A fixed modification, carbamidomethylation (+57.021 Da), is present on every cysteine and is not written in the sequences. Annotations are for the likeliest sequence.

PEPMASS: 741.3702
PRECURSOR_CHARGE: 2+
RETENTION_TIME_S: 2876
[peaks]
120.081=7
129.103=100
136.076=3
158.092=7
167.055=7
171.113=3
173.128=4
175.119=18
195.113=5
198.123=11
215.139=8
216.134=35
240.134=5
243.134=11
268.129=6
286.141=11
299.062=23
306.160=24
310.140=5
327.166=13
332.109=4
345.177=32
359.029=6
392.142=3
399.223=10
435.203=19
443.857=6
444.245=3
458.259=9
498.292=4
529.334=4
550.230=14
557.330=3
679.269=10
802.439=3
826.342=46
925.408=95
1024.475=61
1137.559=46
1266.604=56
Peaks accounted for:
mz,ion
120.081,imm(F)
158.092,y1-NH3
175.119,y1
198.123,b2-H2O
215.139,internal EL-CO
216.134,b2
243.134,internal EL
306.160,y2
327.166,b3-H2O
345.177,b3
392.142,internal FED
435.203,y3
458.259,b4
529.334,a5
550.230,y4
557.330,b5
679.269,y5
826.342,y6
925.408,y7
1024.475,y8
1137.559,y9
1266.604,y10
Suggested sequence: SKELVVFEDEMR - confident, 99%
Theoretical neutral mass: 1480.7232 Da
Share of listed intensity explained: 72%
Cleavages seen: 10 of 11
Protein: Sulfide dehydrogenase subunit beta (sudB, A0A0B7GTU7)
Protein positions: 136-147
Order not shown by the fragments: S1-K2

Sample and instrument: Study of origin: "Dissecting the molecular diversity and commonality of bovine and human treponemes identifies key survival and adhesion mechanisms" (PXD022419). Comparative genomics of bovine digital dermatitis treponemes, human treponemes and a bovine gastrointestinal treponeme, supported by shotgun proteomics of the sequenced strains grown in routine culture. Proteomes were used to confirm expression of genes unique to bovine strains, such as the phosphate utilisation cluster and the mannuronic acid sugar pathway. The sample: material: cell pellet. Proteolysis was carried out with trypsin. Spectrometer: Q Exactive.